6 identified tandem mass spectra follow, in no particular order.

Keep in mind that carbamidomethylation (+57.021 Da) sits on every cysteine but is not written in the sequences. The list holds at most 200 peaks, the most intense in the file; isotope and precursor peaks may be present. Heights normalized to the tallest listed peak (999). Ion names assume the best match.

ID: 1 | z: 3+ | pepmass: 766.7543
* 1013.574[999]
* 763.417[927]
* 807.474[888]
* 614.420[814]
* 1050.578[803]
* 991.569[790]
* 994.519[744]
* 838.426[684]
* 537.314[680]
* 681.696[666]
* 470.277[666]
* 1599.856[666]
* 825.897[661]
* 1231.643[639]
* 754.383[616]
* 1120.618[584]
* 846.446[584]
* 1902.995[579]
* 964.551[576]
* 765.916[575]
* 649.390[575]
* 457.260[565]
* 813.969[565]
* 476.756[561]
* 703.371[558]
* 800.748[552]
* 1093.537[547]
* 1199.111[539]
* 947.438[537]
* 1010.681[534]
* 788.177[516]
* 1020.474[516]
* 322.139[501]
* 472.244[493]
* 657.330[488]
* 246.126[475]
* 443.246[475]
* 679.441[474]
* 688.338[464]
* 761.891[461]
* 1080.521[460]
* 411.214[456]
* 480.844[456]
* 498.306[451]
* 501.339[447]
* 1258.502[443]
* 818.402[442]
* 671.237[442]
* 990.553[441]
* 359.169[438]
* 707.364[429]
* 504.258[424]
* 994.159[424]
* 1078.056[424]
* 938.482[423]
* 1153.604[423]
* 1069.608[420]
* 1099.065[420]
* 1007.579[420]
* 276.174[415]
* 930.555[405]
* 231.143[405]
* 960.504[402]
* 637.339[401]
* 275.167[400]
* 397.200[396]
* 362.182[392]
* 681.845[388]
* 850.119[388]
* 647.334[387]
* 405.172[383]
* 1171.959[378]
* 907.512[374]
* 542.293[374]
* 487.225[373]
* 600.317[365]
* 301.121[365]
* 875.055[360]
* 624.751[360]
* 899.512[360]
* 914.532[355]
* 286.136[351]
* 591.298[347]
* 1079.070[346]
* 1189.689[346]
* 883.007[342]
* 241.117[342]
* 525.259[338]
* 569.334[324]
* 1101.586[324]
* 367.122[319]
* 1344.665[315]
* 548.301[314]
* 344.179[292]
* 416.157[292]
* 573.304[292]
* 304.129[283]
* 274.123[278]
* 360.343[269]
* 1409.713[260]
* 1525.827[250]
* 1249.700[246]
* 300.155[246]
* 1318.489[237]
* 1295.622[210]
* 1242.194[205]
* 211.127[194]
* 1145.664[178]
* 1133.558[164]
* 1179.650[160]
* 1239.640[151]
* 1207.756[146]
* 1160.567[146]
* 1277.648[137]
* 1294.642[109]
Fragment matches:
a2 246.126
b2 274.123
y2 275.167
y4 501.339
b5 600.317
y5 614.420
b7 838.426
y15^2+ 899.512
y8 991.569
b9 1050.578
y18^2+ 1069.608
y9 1120.618
y10-NH3 1231.643
Best candidate: CIVQVTHLVQEFTEIIIQK, probability 99%
Calculated mass: 2297.2453 Da
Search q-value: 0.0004
Organism: Mus musculus
Residues whose order the peaks leave open: V3-Q4, T6-H7, L8-V9, F12-E14, Q18-K19

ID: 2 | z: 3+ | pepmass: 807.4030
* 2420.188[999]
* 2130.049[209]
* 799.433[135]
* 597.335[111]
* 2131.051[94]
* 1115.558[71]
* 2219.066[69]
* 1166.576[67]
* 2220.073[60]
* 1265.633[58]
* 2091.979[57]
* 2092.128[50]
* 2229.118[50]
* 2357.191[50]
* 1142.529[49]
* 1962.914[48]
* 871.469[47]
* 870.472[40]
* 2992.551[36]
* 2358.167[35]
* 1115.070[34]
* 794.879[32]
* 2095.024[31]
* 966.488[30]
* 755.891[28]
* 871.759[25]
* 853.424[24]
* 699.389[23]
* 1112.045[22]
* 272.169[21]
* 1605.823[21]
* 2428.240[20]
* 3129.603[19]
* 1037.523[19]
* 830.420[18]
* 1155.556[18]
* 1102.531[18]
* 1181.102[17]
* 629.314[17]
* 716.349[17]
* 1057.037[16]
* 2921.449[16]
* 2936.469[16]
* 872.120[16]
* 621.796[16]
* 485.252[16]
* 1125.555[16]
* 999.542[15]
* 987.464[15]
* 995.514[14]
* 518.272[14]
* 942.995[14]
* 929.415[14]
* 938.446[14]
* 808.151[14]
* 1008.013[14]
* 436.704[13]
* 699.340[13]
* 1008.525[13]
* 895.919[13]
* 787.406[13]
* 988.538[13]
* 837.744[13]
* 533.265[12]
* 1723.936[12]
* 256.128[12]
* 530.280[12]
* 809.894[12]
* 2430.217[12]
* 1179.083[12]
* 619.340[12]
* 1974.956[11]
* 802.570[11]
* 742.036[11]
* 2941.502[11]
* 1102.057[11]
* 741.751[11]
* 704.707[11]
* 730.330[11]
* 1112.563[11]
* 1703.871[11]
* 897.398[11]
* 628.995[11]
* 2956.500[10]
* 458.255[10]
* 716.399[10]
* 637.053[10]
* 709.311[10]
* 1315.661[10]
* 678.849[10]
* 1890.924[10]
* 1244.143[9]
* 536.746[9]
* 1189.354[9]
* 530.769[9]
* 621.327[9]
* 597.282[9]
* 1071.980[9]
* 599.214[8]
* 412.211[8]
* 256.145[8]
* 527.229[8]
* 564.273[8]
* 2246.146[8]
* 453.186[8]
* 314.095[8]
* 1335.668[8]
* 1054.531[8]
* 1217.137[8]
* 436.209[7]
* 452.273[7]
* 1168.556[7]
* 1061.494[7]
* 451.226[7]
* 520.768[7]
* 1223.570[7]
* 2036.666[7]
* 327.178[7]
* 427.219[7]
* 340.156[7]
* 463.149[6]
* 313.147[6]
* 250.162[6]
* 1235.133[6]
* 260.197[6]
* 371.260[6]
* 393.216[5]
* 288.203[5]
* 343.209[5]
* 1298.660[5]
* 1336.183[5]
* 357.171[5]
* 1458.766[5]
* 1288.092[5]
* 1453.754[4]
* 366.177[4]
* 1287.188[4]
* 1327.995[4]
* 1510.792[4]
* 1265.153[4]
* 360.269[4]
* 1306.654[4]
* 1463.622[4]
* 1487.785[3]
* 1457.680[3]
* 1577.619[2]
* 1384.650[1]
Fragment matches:
y2 260.197
b4 458.255
b6 716.349
b13^2+ 794.879
b8 966.488
y8 995.514
b9 1037.523
b18-H2O^2+ 1071.980
y9 1155.556
b10 1166.576
b11 1265.633
y16 1962.914
y17 2091.979
p 2420.188
Best candidate: SIKEEELHAEVCYAECLVLK, probability 90%
Calculated mass: 2419.1763 Da
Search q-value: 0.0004
Organism: Mus musculus
Residues whose order the peaks leave open: S1-K3, L7-H8, A14-V18, L19-K20

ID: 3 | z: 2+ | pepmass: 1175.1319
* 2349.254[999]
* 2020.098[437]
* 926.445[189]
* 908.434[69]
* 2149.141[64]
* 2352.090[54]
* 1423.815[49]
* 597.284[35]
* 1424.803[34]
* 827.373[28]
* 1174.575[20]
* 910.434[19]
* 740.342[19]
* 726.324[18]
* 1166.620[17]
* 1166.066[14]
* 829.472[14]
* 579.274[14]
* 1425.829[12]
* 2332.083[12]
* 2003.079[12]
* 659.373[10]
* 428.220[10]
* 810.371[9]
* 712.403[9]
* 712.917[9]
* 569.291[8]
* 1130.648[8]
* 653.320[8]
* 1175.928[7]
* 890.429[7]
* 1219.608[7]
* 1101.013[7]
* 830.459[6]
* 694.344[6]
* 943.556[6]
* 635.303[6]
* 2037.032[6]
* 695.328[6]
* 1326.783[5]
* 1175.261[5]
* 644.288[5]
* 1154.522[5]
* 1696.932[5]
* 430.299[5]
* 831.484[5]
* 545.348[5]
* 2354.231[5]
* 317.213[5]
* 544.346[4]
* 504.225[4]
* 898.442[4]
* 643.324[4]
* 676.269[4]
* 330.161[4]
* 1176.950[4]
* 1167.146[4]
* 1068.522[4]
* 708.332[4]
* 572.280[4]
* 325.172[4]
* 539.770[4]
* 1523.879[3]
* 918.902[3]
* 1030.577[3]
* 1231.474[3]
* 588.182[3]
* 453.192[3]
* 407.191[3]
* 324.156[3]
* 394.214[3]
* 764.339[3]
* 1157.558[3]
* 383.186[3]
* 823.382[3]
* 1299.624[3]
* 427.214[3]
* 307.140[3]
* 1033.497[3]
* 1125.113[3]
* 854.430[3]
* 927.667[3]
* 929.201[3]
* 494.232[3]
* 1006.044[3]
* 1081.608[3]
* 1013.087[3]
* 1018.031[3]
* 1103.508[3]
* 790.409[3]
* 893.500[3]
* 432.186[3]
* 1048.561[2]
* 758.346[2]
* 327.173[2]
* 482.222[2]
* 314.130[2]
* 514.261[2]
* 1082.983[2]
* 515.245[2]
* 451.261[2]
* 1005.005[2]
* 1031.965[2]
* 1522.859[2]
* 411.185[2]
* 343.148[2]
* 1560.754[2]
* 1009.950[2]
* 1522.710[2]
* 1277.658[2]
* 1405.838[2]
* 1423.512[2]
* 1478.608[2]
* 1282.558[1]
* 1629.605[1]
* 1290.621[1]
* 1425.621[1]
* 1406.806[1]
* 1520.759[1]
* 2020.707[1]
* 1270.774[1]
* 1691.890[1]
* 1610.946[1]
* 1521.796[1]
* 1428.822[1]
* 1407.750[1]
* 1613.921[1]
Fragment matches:
y3 317.213
int(EPP) 324.156
b3 330.161
int(PPES) 411.185
b4 427.214
y4 430.299
y5 544.346
int(PPESSV) 597.284
b6-H2O 635.303
b6 653.320
y6 659.373
y14^2+ 712.403
b7 740.342
b8 827.373
y8 829.472
b9-H2O 908.434
b9 926.445
y11 1130.648
p-NH3^2+ 1166.620
b12 1219.608
y14-NH3 1406.806
y14 1423.815
y17 1696.932
y20-NH3 2003.079
y20 2020.098
y21 2149.141
p 2349.254
Best candidate: TVEPPESSVPPVTSIGIDNLGLK, probability 90%
Calculated mass: 2348.2475 Da
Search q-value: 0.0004
Organism: Mus musculus
Residues whose order the peaks leave open: T1-V2, P5-E6, P10-V12, T13-I15, G16-I17, G21-K23

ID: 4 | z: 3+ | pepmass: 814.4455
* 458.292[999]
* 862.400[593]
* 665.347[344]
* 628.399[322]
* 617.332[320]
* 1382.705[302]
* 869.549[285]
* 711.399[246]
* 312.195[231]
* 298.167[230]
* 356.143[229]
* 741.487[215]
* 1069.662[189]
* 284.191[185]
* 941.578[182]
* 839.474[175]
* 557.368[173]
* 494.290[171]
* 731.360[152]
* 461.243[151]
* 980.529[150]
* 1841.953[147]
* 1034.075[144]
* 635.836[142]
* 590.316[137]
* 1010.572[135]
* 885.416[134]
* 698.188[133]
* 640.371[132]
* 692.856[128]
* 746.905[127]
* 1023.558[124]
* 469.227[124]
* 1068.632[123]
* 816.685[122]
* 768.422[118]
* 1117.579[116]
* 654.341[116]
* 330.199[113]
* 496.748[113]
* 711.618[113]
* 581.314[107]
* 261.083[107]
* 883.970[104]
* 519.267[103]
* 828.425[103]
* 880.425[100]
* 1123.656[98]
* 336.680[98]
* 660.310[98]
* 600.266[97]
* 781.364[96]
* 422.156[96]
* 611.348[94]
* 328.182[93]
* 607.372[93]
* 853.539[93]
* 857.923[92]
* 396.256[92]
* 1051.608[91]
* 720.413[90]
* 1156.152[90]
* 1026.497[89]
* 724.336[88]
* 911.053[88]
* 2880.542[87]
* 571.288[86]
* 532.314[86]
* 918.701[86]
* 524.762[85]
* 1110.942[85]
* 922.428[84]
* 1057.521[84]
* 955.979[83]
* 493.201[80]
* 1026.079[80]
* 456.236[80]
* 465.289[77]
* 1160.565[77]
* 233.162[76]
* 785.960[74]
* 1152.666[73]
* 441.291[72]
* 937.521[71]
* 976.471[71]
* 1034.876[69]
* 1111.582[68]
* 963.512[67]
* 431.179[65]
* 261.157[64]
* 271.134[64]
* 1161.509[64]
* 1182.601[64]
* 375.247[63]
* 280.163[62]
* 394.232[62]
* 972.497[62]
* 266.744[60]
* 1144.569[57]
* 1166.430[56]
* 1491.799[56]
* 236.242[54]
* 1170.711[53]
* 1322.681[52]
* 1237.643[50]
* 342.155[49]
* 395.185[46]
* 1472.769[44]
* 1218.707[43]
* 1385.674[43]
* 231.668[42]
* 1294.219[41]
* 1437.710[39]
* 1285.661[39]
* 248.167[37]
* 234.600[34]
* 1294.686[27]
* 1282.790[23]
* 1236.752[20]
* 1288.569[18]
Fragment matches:
int(PEE) 356.143
y4 458.292
int(PEEI) 469.227
y5 557.368
y6 628.399
int(PEEIPV) 665.347
y7 741.487
b7 862.400
y8 869.549
y10-NH3 1051.608
y10 1068.632
y11-NH3 1152.666
y12 1282.790
Best candidate: VYMPEEIPVTLTQAQLAVPLTK, probability 90%
Calculated mass: 2440.3287 Da
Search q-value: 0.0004
Organism: Mus musculus
Residues whose order the peaks leave open: V1-I7, P8-T10, L11-T12, Q13-A14, P19-K22

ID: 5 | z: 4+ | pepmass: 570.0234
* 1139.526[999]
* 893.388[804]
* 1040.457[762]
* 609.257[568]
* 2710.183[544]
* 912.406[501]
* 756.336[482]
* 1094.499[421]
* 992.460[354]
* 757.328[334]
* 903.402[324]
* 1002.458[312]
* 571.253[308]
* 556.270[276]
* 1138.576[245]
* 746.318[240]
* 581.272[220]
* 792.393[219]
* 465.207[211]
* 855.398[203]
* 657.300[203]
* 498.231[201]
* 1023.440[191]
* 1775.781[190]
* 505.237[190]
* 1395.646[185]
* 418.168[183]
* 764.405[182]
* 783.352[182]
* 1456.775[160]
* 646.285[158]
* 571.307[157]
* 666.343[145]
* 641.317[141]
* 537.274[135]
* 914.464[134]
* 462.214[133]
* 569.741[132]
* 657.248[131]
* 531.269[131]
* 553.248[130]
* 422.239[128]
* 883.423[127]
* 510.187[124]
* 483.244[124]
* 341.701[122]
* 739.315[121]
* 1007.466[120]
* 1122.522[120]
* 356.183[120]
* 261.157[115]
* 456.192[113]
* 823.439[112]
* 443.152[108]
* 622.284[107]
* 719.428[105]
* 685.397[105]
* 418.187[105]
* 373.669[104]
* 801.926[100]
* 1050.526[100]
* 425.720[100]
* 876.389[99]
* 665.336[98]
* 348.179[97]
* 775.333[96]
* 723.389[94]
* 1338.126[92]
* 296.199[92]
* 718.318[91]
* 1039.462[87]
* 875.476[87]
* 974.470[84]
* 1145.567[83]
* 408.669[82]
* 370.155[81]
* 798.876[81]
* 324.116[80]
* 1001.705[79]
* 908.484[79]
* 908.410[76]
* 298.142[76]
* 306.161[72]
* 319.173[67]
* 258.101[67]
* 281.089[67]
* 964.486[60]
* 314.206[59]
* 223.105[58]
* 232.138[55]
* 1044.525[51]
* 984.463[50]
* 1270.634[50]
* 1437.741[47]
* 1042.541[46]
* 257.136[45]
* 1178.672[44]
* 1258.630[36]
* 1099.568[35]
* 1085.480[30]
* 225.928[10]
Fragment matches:
y3 319.173
b6-NH3^2+ 348.179
b11^3+ 462.214
b8-H2O^2+ 498.231
b12^3+ 505.237
y5 537.274
b10^2+ 657.300
y6 665.336
y7 764.405
y13^2+ 783.352
y9 964.486
Best candidate: RSEKPNWDYHAEVQAFGSR, probability 90%
Calculated mass: 2276.0723 Da
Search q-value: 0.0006
Organism: Mus musculus
Residues whose order the peaks leave open: R1-N6, W7-H10, A15-F16, G17-R19

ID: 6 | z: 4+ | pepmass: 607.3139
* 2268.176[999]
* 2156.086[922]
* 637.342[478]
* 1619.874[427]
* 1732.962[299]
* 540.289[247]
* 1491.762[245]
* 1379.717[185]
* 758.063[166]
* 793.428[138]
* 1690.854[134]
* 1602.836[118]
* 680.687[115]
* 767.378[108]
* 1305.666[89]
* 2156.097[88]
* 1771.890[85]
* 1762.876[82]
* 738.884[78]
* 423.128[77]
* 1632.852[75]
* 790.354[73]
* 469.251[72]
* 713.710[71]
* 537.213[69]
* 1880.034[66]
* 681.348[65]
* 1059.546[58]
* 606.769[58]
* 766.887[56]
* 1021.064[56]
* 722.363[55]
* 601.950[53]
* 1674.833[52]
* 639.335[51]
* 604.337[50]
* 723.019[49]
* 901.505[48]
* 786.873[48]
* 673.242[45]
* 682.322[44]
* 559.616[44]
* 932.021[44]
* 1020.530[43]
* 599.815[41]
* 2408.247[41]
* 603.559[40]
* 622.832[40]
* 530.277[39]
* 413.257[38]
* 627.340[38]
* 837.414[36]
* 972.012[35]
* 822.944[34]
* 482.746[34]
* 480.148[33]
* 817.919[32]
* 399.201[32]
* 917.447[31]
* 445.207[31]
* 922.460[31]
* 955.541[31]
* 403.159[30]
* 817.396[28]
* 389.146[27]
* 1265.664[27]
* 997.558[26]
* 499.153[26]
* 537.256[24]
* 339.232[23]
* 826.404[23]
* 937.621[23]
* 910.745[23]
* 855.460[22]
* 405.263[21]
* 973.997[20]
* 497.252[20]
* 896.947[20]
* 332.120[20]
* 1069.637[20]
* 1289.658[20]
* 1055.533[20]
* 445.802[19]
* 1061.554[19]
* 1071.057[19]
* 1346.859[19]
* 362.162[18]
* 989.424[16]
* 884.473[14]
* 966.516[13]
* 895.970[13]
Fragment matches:
int(IDC) 389.146
int(DCF) 423.128
y3 469.251
y9^2+ 530.277
y4 540.289
y10-NH3^2+ 599.815
y15^3+ 627.340
y5 637.342
y16^3+ 680.687
y11-NH3^2+ 681.348
y7 793.428
b13^2+ 817.396
b14-NH3^2+ 837.414
b8-H2O 917.447
y8 922.460
y15-NH3^2+ 932.021
y16^2+ 1020.530
y9 1059.546
y12 1491.762
y13-NH3 1602.836
y13 1619.874
b14 1690.854
y14 1732.962
b15-H2O 1771.890
y15 1880.034
y18 2268.176
Best candidate: GTIDCFLKIYRHEGVPAFFR, probability 99%
Calculated mass: 2425.2365 Da
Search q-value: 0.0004
Organism: Mus musculus
Residues whose order the peaks leave open: G1-T2, I3-D4, I9-R11, F18-R20

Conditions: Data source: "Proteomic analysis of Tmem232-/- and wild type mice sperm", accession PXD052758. Sample: Mus musculus. Digestion protease: trypsin. The data come from timsTOF Pro. Charge deconvolution was applied to those fragments whose charge was readable.